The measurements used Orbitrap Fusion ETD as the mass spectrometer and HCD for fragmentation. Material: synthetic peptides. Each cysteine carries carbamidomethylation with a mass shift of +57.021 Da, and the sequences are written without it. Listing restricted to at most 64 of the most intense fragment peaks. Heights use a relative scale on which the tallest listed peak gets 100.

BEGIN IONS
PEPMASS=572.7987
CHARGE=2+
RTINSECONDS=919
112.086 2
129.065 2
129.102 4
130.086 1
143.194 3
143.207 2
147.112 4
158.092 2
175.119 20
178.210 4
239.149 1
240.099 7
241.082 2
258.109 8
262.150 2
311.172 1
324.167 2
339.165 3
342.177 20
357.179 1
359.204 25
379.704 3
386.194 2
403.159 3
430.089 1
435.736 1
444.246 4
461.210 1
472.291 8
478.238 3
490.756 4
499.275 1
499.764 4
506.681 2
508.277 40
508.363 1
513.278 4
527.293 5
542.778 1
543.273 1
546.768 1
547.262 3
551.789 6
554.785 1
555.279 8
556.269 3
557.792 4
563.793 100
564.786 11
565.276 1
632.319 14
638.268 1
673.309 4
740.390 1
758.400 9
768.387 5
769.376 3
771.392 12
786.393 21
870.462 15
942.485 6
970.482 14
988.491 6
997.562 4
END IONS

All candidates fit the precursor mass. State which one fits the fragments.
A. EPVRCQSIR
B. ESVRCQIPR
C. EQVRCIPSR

The answer is EQVRCIPSR, option C. A count of matched b and y ions gives 3 for A, 3 for B and 13 for C.

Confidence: 99%
Peak assignments:
m/z 112.086: immonium R-NH3
m/z 158.092: y1-NH3
m/z 175.119: y1
m/z 240.099: b2-H2O
m/z 241.082: b2-NH3
m/z 258.109: b2
m/z 262.150: y2
m/z 339.165: b3-H2O
m/z 342.177: y3-NH3
m/z 357.179: b3
m/z 359.204: y3
m/z 435.736: y7-NH3²⁺
m/z 444.246: y7²⁺
m/z 472.291: y4
m/z 499.275: y8-H2O²⁺
m/z 499.764: y8-NH3²⁺
m/z 508.277: y8²⁺
m/z 513.278: b4
m/z 563.793: precursor-H2O²⁺
m/z 632.319: y5
m/z 673.309: b5
m/z 758.400: a6
m/z 768.387: b6-H2O
m/z 771.392: y6-NH3
m/z 786.393: b6
m/z 870.462: y7-NH3
m/z 942.485: a8
m/z 970.482: b8